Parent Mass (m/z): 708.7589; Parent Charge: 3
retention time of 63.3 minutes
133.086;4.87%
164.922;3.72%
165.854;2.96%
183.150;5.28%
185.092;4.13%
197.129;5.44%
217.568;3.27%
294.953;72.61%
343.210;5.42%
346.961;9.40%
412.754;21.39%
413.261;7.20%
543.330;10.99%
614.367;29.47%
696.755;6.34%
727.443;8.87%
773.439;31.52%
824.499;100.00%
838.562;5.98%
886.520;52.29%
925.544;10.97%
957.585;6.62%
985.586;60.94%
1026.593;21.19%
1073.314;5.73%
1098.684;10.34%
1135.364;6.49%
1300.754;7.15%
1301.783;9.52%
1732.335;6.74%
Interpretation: (+42.01)-AVFRSGLLVLTTPLASLAPR
Probability correct: 99%
Elemental formula: C98H166N26O26 | Calculated mass: 2123.2467 Da | Bond coverage: 10 of 19 | Source protein: Bifunctional coenzyme A synthase (COASY, Q13057) | Residues: 2-21 | Species: Homo sapiens | Order not fixed by the main ion series: A1-L7, S16-L17, A18-R20
Ions assigned: 824.499 = y8, 985.586 = b9, 886.520 = b8, 773.439 = b7, 614.367 = y6, 412.754 = y8++, 1026.593 = y10, 543.330 = y5, 925.544 = y9, 1098.684 = b10, 727.443 = y7, 1300.754 = b12, 957.585 = a9, 343.210 = y3

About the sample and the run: Species: Homo sapiens. Cleavage enzyme: trypsin. Peptide fragmentation: HCD.